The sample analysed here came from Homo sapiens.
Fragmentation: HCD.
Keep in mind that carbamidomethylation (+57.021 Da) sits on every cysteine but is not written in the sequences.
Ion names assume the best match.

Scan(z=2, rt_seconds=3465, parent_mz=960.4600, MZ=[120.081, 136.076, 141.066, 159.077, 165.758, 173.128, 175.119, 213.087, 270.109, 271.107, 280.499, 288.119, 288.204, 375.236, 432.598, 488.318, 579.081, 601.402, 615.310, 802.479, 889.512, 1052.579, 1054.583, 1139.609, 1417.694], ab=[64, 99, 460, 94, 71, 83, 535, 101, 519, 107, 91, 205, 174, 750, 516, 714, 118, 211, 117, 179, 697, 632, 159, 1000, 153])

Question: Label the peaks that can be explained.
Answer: 175.119 -> y1+, 288.204 -> y2+, 375.236 -> y3+, 488.318 -> y4+, 601.402 -> y5+, 802.479 -> y7+, 889.512 -> y8+, 1052.579 -> y9+, 1139.609 -> y10+, 213.087 -> b2-H2O+, 136.076 -> immonium Y

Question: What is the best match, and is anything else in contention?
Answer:
  TEICNYSYSSNILSIR (99%)